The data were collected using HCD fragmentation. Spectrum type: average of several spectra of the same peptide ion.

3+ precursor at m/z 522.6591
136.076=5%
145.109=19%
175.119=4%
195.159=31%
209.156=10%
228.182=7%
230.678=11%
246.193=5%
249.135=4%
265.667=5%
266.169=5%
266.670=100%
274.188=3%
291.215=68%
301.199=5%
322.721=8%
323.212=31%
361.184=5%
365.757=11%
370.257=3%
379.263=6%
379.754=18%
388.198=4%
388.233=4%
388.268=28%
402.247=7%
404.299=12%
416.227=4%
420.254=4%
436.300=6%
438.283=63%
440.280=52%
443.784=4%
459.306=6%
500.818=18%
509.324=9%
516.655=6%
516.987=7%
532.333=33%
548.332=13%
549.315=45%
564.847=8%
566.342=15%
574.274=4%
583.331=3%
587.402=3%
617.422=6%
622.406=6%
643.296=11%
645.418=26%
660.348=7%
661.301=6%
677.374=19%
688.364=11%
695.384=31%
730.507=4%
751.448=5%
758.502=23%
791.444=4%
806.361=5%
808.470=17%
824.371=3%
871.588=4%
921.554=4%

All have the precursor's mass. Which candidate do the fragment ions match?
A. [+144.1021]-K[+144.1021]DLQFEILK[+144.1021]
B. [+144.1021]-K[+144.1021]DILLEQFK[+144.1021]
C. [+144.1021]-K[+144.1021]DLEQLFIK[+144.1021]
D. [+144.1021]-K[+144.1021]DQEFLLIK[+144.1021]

Candidate B. b and y ions matched to peaks: 8 for A, 17 for B, 8 for C and 5 for D.

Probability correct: 99%
Fragment matches:
- tag ion, 145.109
- b1^2, 209.156
- b2^2, 266.670
- y1-NH3, 274.188
- y1, 291.215
- b3^2, 323.212
- b4^2, 379.754
- b5^2, 436.300
- y2, 438.283
- b6^2, 500.818
- prec-H2O^3, 516.655
- prec-NH3^3, 516.987
- b2, 532.333
- y3-H2O, 548.332
- y3-NH3, 549.315
- b7^2, 564.847
- y3, 566.342
- a3, 617.422
- b3, 645.418
- y4-H2O, 677.374
- y4, 695.384
- a4, 730.507
- b4, 758.502
- y5-NH3, 791.444
- y5, 808.470
- b5, 871.588
- y6, 921.554